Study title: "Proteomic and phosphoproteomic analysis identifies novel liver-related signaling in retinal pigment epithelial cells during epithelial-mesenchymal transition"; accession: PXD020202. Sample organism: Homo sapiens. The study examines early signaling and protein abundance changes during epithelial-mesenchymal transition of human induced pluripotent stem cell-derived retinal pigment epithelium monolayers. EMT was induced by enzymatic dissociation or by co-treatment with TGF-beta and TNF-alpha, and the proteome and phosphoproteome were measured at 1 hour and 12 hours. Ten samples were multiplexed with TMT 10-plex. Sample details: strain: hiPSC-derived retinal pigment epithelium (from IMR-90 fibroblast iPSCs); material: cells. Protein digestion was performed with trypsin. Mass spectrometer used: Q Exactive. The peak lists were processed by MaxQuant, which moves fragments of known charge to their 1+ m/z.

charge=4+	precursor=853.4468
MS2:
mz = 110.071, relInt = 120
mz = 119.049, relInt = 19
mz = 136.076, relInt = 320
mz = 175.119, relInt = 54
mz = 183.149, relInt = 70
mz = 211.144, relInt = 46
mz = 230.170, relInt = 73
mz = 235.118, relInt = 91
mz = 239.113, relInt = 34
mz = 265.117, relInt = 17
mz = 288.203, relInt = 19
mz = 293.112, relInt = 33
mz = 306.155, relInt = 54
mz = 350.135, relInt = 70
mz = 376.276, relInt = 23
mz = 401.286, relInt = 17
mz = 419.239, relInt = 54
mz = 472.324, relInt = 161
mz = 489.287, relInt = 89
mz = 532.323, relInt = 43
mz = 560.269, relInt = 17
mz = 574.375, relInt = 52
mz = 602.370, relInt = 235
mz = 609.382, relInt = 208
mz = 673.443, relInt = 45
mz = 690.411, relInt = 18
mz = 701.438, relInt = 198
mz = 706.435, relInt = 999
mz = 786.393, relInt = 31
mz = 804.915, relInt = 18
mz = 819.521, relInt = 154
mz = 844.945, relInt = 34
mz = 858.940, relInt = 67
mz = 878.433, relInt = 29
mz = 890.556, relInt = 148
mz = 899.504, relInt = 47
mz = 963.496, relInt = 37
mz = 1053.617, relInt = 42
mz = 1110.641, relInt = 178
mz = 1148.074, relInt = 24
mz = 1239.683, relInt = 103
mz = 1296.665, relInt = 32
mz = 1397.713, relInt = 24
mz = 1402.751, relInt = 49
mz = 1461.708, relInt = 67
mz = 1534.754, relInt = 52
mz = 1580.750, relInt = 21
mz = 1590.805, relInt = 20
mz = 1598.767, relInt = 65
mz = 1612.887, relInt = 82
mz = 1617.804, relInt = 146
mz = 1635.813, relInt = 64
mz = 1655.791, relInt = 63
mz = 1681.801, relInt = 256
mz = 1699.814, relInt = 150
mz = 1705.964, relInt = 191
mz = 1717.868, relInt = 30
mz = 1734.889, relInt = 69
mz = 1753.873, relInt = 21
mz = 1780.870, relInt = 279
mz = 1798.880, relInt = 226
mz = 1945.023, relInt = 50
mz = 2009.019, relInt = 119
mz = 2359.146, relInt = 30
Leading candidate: [TMT6plex]-TTGIVM[Oxidation]DSGD[Dehydrated]GVTHTVPIYEGYALPHAILR
Est. probability: 0.45
Other contenders: [TMT6plex]-TTGIVM[Oxidation]DS[Dehydrated]GDGVTHTVPIYEGYALPHAILR 0.35
The peaks do not settle the modification site.
Identified fragments for the first candidate:
ion	m/z
y6	706.435
Imm-Y	136.076
b16-18	1780.870
b15-18	1681.801
b4	602.370
b16	1798.880
y5	609.382
b5	701.438
y10	1110.641
y4	472.324
y7	819.521
b15	1699.814
y8	890.556
Imm-H	110.071
b18	2009.019
y11	1239.683
int. PH	235.118
b3	489.287
y14	1612.887
whole tag	230.170
int. PI-28	183.149
int. YEG	350.135
b16-64	1734.889
b13	1461.708
b14	1598.767
b15-64	1635.813
int. ALPH	419.239
y1	175.119
int. PHA	306.155
a4	574.375
b18-64	1945.023
y12	1402.751
b7-64	899.504
int. PI	211.144
a5	673.443
int. PHAIL	532.323
y9	1053.617
b7	963.496
int. TH	239.113
int. YE	293.112
b12-64	1296.665
b13-64	1397.713
b14-18	1580.750
y2	288.203
y3	401.286
int. YE-28	265.117
int. PIYEG	560.269